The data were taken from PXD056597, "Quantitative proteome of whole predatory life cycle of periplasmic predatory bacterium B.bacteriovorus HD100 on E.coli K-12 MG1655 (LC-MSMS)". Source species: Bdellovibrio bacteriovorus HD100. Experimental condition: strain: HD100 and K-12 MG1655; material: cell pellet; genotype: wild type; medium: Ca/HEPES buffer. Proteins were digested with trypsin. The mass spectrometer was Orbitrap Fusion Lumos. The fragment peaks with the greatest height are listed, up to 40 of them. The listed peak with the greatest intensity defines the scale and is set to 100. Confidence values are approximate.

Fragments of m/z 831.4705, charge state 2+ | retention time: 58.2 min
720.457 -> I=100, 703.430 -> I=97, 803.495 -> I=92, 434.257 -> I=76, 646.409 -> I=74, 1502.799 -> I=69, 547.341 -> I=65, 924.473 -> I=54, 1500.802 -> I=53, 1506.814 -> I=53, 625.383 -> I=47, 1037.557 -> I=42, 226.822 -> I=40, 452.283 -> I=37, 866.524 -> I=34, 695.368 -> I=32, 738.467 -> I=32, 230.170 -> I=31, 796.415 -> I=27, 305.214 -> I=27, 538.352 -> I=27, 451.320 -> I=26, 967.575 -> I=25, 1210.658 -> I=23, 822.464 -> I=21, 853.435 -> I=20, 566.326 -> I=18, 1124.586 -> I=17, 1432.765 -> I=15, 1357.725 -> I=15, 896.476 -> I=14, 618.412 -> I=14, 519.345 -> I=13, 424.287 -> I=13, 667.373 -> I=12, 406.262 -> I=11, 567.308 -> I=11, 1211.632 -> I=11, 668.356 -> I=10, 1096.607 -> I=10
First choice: [+304.2071]-FNETGALSSK[+304.2071]
Match probability: 99%
Modifications: a TMTpro tag on the N-terminus and a TMTpro tag on K10
Matched intensity: 47%
Backbone bonds with an ion: 9 of 9
Protein's organism: Bdellovibrio bacteriovorus
Neutral mass: 1660.926 Da
Order not fixed by the main ion series: none
Fragment annotation:
| m/z | ion |
|---|---|
| 451.320 | y1 |
| 538.352 | y2 |
| 625.383 | y3 |
| 738.467 | y4 |
| 866.524 | y6 |
| 967.575 | y7 |
| 1096.607 | y8 |
| 1210.658 | y9 |
| 452.283 | b1 |
| 566.326 | b2 |
| 695.368 | b3 |
| 796.415 | b4 |
| 853.435 | b5 |
| 924.473 | b6 |
| 1037.557 | b7 |
| 1124.586 | b8 |
| 1211.632 | b9 |
| 720.457 | y4-H2O |
| 424.287 | a1 |
| 667.373 | a3 |
| 896.476 | a6 |
| 822.464 | precursor-H2O++ |
| 305.214 | tag ion |